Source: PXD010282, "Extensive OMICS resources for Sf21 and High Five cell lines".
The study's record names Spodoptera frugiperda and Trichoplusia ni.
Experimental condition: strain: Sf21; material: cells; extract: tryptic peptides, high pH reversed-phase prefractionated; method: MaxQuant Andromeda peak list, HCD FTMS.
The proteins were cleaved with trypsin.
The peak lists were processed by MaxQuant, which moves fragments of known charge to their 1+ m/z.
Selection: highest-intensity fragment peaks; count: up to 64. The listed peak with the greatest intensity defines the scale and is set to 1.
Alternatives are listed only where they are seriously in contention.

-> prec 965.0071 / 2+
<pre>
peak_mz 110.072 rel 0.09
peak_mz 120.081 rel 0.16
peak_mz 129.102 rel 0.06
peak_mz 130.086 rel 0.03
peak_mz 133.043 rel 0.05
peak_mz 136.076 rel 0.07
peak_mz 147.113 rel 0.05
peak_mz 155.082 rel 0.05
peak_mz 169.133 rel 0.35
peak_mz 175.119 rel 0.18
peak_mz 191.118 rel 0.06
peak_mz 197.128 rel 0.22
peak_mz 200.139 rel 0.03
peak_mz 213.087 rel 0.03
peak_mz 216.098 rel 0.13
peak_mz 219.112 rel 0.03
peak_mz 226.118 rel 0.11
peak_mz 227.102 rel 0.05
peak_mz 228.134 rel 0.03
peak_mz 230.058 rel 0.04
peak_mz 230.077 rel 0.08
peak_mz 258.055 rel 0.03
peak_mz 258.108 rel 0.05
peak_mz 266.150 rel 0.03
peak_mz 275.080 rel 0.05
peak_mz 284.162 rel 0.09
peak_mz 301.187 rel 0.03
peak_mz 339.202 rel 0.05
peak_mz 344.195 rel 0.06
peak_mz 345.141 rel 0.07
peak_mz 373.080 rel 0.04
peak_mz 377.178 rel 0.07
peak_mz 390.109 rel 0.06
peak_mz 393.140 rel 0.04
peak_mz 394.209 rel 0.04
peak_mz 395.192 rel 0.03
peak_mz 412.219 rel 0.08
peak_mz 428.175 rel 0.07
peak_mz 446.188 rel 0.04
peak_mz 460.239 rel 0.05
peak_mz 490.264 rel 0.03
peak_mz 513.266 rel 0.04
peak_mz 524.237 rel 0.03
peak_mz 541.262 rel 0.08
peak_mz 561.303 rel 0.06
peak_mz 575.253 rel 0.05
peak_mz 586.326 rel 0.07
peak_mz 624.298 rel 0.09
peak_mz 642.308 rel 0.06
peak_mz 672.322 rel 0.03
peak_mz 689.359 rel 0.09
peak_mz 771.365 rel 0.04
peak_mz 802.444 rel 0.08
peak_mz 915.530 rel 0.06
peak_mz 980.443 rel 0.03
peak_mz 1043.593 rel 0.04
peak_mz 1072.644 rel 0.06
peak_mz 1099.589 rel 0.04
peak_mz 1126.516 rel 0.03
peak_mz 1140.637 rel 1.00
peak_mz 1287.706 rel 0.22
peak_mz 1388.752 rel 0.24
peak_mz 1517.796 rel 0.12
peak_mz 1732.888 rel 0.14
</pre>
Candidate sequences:
1) PVSQETFPQLIQALSDR, 0.99
PTMs: none
Formula: C85H137N23O28
Monoisotopic mass: 1928.0003 Da
Error: -0.4 ppm
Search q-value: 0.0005
Precursor neutral mass: 1928.000 Da
Order not shown by the fragments: P1-V2, S15-D16
Explained peaks: y_10+ (1140.637) | a_2+ (169.133) | y_12+ (1388.752) | b_2+ (197.128) | y_11+ (1287.706) | y_1+ (175.119) | imm F (120.081) | y_15+ (1732.888) | int SQ (216.098) | y_13+ (1517.796) | int PQ (226.118) | y_6+ (689.359) | b_3+ (284.162) | b_6-H2O+ (624.298) | b_5+ (541.262) | y_7+ (802.444) | b_4+ (412.219) | int SQE (345.141) | y_3+ (377.178) | y_5+ (561.303) | y_8+ (915.530) | b_6+ (642.308) | int QE (258.108) | int PQL (339.202) | a_5+ (513.266) | int SQET (446.188) | b_7-H2O+ (771.365) | y_9+ (1043.593) | b_4-H2O+ (394.209) | b_3-H2O+ (266.150) | b_4-NH3+ (395.192) | b_5-NH3+ (524.237) | y_4+ (490.264)